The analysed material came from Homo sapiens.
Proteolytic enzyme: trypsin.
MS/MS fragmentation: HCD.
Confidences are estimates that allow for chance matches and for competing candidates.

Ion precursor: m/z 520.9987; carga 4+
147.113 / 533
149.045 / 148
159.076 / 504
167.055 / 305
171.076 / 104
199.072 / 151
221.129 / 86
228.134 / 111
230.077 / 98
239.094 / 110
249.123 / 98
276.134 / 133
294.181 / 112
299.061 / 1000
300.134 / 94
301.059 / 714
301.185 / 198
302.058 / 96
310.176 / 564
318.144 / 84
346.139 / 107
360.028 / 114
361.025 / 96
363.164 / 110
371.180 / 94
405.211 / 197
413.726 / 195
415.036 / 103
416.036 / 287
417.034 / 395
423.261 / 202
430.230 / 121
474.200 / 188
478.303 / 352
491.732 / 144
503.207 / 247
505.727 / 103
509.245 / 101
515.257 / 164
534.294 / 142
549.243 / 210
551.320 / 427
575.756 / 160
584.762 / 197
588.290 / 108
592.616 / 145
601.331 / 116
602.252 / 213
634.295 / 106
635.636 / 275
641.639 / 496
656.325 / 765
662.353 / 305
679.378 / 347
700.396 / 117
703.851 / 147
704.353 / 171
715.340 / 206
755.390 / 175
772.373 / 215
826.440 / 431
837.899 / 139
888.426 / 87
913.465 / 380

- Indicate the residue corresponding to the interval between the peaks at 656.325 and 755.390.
  Observed difference: 99.065. Matching residue: valine (V). Residue mass: 99.068.

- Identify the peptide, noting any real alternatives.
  {"SAFTMHVEAGHSAVPEEGPK": 0.99}

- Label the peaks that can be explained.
  y6+ at 656.325; y1+ at 147.113; b2+ at 159.076; y18+++ at 641.639; y8+ at 826.440; y9+ at 913.465; y15++ at 772.373; y3+ at 301.185; y8-NH3++ at 405.211; b11++ at 584.762; y8++ at 413.726; y7+ at 755.390; y14++ isotope at 704.353; y15+++ at 515.257; b11-H2O++ at 575.756; y14++ at 703.851; y17+++ at 592.616; y16++ at 837.899; y4+ at 430.230; y17++ at 888.426